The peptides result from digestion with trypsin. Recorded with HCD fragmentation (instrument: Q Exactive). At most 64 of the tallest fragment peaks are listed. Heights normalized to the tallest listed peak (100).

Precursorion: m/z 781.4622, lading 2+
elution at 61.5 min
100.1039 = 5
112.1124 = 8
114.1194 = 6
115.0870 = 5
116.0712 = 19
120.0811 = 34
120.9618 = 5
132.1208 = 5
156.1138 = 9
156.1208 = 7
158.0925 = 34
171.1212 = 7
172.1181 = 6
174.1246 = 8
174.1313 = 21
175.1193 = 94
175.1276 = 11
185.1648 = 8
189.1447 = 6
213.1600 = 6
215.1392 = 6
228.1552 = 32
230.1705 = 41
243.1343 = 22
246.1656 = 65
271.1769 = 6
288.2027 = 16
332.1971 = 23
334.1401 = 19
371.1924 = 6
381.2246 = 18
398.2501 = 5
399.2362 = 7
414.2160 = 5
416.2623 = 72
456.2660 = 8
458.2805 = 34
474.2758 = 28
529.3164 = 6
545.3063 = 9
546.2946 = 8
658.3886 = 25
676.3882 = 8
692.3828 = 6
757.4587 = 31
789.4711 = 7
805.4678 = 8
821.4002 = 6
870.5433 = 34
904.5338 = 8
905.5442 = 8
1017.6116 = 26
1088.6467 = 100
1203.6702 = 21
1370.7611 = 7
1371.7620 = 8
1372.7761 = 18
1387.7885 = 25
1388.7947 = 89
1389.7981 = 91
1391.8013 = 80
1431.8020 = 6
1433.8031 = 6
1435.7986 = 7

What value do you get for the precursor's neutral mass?
M = (m/z − 1.00728) × 2 = 1560.910 Da.

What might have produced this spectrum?
- [+229.1629]-K[+100.0160]SLLVHHSRR (confidence 90%)

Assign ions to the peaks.
y1-NH3 158.0925; y1 175.1193; intact tag 230.1705; b1 458.2805; b2 545.3063; b3 658.3886; y5 692.3828; b5 870.5433; y7 904.5338; y7 isotope 905.5442; y8 1017.6116; b9-NH3 1370.7611; b9-NH3 isotope 1371.7620; b9 1387.7885